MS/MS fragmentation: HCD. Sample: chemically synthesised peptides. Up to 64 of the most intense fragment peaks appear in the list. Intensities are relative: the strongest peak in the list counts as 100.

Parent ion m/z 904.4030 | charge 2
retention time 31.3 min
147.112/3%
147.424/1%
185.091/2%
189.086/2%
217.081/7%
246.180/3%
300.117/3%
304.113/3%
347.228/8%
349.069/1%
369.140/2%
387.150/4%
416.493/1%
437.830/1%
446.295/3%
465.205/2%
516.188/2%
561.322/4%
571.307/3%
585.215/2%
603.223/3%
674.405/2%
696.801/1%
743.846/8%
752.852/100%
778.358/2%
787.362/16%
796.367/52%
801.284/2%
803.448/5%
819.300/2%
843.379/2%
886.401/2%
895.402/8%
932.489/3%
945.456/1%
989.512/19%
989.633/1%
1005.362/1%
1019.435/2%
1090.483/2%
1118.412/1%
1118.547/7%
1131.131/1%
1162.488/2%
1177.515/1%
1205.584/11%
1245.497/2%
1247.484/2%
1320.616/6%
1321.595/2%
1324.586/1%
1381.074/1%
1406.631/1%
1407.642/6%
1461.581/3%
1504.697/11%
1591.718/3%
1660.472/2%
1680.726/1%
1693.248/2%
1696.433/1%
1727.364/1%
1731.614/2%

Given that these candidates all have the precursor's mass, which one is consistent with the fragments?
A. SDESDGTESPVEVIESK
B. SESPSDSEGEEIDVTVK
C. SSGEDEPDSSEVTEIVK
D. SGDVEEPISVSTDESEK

B, i.e. SESPSDSEGEEIDVTVK.

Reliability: very high
Annotated peaks:
y1: 147.112
int. SP: 185.091
a2: 189.086
b2: 217.081
y2: 246.180
int. PSD: 300.117
b3: 304.113
y3: 347.228
int. SPSD: 387.150
y4: 446.295
int. PSDSE: 516.188
y5: 561.322
b6-H2O: 585.215
b6: 603.223
y6: 674.405
y14-H2O++: 743.846
y14++: 752.852
y15-H2O++: 787.362
y15++: 796.367
b8-H2O: 801.284
y7: 803.448
b8: 819.300
prec-H2O++: 895.402
y8: 932.489
y9: 989.512
b10: 1005.362
y10: 1118.547
y11: 1205.584
b12: 1247.484
y12: 1320.616
y13: 1407.642
b14: 1461.581
y14: 1504.697
y15: 1591.718